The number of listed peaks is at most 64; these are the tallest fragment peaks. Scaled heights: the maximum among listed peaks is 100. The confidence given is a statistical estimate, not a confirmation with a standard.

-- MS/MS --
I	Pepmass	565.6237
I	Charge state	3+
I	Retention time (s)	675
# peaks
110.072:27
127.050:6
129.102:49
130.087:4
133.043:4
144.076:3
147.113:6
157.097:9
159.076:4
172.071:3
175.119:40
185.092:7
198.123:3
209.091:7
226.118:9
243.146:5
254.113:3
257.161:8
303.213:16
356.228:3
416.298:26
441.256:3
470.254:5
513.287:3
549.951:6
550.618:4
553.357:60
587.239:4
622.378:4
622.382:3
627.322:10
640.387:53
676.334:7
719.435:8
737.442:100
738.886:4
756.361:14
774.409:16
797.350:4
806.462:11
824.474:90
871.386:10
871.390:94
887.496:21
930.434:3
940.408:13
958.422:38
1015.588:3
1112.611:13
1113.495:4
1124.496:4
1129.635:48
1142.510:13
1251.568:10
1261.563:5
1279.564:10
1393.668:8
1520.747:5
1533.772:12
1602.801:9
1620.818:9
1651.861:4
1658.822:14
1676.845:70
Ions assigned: 110.07 = H immonium, 144.08 = a1, 157.10 = SP-CO internal, 172.07 = b1, 175.12 = y1, 185.09 = SP internal, 257.16 = a2, 303.21 = y2, 416.30 = y3, 441.26 = b3, 470.25 = y8^2, 553.36 = y4, 622.38 = y5-H2O, 627.32 = b5, 640.39 = y5, 719.44 = y6-H2O, 737.44 = y6, 756.36 = b6, 806.46 = y7-H2O, 824.47 = y7, 871.39 = b7, 940.41 = b8-H2O, 958.42 = b8, 1124.50 = b10-H2O, 1142.51 = b10, 1251.57 = a11, 1261.56 = b11-H2O, 1279.56 = b11, 1520.75 = b13
Putative peptide: [+57.0215]-NLRGEEDSPSHIKR
Conf.: 0.85
Runners-up: something unlisted - 0.15
Mass error: -0.2 ppm
Bond coverage: 11 of 13
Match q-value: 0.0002
Protein's organism: Homo sapiens
Order not fixed by the main ion series: L2-R3, G4-E5

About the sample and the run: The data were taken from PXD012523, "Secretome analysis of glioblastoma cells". Species of origin: Homo sapiens. Recorded for this sample: strain: LN308 glioblastoma cell line; material: conditioned medium (secretome); medium: serum-free DMEM; extract: ethanol-precipitated proteins, tryptic digest. Proteins were digested with trypsin. Data acquired on Q Exactive.